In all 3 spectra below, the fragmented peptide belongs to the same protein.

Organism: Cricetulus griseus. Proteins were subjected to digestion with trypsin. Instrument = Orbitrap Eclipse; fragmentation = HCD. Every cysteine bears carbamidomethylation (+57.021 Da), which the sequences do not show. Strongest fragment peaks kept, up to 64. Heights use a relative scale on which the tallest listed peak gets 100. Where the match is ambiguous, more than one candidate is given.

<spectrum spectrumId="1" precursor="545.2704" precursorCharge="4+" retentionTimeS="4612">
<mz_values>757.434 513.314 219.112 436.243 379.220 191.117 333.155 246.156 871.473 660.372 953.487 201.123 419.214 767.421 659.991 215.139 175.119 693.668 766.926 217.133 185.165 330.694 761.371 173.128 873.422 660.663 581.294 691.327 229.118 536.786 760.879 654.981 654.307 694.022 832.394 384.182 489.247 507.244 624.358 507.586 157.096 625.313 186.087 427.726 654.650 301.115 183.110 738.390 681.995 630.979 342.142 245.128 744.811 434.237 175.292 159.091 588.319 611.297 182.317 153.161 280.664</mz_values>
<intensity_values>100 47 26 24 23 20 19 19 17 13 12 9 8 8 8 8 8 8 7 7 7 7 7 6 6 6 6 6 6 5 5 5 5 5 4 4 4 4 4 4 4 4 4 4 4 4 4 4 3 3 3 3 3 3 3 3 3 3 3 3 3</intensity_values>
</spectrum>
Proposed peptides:
  VTSEQLHYFIQNHFTSAR | high
Annotated peaks: a2 at 173.128, y1 at 175.119, b2-H2O at 183.110, b2 at 201.123, y2 at 246.156, y4 at 434.237, y12^3+ at 507.586, y5 at 581.294, y15^3+ at 630.979, y16^3+ at 659.991, y17^3+ at 693.668, y12^2+ at 760.879, y7 at 832.394
Likely co-fragmented peptide: FANPFPAAVR, 2+, precursor 545.29. Ions: b2 at 219.112, b3 at 333.155, y5 at 513.314, y7 at 757.434, y8 at 871.473

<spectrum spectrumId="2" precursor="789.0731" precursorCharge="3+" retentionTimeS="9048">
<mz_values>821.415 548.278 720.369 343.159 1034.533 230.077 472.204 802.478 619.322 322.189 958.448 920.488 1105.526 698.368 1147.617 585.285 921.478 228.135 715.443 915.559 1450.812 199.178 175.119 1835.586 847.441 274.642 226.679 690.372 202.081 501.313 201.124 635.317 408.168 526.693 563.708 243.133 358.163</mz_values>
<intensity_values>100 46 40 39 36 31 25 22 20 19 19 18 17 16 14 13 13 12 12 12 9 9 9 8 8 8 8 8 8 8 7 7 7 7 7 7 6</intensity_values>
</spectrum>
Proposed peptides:
  NDIEILMEFLLNVTTAPEFR | high
Annotated peaks: y1 at 175.119, internal VT at 201.124, a2 at 202.081, internal LN at 228.135, b2 at 230.077, internal IE at 243.133, y4^2+ at 274.642, y2 at 322.189, b3 at 343.159, internal DIE at 358.163, b4 at 472.204, y4 at 548.278, b5 at 585.285, y5 at 619.322, b6 at 698.368, y6 at 720.369, y7 at 821.415, y8 at 920.488, b8 at 958.448, y9 at 1034.533, b9 at 1105.526, y10 at 1147.617

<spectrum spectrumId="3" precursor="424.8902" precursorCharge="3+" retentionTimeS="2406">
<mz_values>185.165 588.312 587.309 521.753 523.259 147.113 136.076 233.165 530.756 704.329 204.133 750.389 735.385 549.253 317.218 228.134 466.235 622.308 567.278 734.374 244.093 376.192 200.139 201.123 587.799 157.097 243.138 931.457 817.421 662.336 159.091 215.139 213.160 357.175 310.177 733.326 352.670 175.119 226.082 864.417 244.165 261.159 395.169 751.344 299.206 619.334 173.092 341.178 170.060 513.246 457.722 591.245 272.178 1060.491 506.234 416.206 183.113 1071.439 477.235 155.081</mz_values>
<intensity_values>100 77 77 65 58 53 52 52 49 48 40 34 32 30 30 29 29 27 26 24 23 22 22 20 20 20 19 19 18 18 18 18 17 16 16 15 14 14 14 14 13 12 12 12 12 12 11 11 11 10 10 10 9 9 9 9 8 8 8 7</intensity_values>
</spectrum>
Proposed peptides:
  VIENLHDAAYK | high
Annotated peaks: imm. Y at 136.076, y1 at 147.113, a2 at 185.165, internal NL-CO at 200.139, b2 at 213.160, internal EN-H2O at 226.082, internal NL at 228.134, internal EN at 244.093, y2 at 310.177, y6^2+ at 352.670, internal IEN at 357.175, internal HDAA at 395.169, y8-NH3^2+ at 457.722, y8^2+ at 466.235, y9-H2O^2+ at 521.753, y9^2+ at 530.756, y5 at 567.278, y10^2+ at 587.309, y6 at 704.329, y7 at 817.421, y8 at 931.457, y9 at 1060.491

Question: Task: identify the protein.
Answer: Cytochrome b-c1 complex subunit 2, mitochondrial (LOC100750822, G3IGA2).

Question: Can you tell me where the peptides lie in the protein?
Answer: NDIEILMEFLLNVTTAPEFR (128-147), VIENLHDAAYK (173-183), VTSEQLHYFIQNHFTSAR (200-217).

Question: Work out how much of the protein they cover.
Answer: Coverage = 49/453 residues = 11%.